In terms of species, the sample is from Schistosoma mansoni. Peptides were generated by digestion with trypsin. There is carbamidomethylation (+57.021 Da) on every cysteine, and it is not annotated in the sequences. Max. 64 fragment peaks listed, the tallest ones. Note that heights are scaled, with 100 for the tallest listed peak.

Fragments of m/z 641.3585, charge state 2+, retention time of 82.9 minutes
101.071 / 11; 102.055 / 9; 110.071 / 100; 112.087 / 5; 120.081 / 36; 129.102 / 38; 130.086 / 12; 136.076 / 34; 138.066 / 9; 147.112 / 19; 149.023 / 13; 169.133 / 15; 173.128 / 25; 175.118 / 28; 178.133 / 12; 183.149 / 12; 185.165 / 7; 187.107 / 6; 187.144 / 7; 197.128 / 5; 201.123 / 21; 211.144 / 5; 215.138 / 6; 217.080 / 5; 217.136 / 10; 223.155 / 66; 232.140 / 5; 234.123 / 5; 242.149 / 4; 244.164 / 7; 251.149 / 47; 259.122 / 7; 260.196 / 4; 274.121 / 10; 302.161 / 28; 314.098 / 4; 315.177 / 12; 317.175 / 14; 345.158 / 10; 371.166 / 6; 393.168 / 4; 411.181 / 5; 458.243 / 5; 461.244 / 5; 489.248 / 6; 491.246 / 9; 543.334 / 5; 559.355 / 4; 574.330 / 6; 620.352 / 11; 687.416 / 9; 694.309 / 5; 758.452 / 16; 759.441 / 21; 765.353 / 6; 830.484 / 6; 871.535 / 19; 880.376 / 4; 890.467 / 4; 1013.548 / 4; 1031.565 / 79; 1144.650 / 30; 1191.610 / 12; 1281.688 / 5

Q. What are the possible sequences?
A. HLCIALLQASR, 99%

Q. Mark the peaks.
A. 110.071 -> Imm-H, 1031.565 -> y9, 223.155 -> a2, 251.149 -> b2, 1144.650 -> y10, 175.118 -> y1, 871.535 -> y8, 758.452 -> y7, 315.177 -> y3-H2O, 101.071 -> Imm-Q, 345.158 -> internal-CIA, 274.121 -> internal-LC, 687.416 -> y6, 574.330 -> y5, 411.181 -> b3, 458.243 -> internal-LCIA, 461.244 -> y4, 112.087 -> Imm-R-NH3, 393.168 -> b3-H2O, 242.149 -> internal-LQ, 1013.548 -> y9-H2O

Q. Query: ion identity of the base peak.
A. m/z 110.071 is labelled Imm-H, which refers to the immonium ion of histidine.